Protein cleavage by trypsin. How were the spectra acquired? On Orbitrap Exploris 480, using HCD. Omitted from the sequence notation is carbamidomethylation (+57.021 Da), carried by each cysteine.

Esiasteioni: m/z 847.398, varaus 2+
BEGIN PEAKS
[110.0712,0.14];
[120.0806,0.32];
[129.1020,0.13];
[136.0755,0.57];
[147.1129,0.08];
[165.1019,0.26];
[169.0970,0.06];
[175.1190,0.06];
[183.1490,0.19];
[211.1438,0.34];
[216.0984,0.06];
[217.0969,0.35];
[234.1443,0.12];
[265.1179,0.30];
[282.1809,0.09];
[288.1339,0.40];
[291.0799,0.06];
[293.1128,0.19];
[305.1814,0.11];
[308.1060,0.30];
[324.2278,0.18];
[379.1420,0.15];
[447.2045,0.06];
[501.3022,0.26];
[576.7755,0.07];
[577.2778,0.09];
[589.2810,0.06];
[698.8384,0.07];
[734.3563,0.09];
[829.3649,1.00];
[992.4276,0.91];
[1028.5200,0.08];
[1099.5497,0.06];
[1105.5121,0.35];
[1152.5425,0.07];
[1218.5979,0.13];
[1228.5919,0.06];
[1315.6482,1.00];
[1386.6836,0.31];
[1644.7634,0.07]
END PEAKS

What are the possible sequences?
FCAPLIYPSFCYR - 0.99

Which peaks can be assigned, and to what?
[(120.0806, "F immonium"), (136.0755, "Y immonium"), (169.0970, "internal-AP"), (175.1190, "y_1"), (183.1490, "internal-PL-CO"), (211.1438, "internal-PL"), (282.1809, "internal-APL"), (308.1060, "b_2"), (324.2278, "internal-PLI"), (379.1420, "b_3"), (589.2810, "b_5"), (829.3649, "y_6"), (992.4276, "y_7"), (1105.5121, "y_8"), (1218.5979, "y_9"), (1315.6482, "y_10"), (1386.6836, "y_11")]

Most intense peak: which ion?
m/z 829.3649: y_6, the last 6 residues (PSFCYR), charge 1+.

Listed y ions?
y1, y6, y7, y8, y9, y10 and y11.